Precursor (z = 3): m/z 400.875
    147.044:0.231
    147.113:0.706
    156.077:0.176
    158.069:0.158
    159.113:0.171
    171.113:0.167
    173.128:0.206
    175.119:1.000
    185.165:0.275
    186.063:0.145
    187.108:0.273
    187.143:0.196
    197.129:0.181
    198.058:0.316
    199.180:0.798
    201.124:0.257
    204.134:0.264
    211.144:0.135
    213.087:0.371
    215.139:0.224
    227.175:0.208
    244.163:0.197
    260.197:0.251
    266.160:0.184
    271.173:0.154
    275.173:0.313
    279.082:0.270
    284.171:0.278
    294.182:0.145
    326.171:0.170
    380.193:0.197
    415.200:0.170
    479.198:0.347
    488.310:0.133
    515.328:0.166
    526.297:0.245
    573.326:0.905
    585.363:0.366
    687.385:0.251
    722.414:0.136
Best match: M(+15.99)MVTPVELHK (low, 55%) / MM(+15.99)VTPVELHK (low, 40%)
The fragments leave the site open.
Organism: Homo sapiens; Neutral mass: 1199.603 Da
Peaks accounted for for the leading candidate:
y1: 147.113
y2-18: 266.160
b2: 279.082
y2: 284.171
b4-64: 415.200
b4: 479.198
y4: 526.297
y6: 722.414

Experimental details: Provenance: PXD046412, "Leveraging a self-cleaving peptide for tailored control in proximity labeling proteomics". The sample was sourced from Homo sapiens. Sample conditions: material: cells; extract: streptavidin pull-down of biotinylated proteins. Digestion: trypsin. Mass spectrometer: Q Exactive HF. Fragment m/z values are singly charged equivalents where a charge could be assigned, and as recorded otherwise.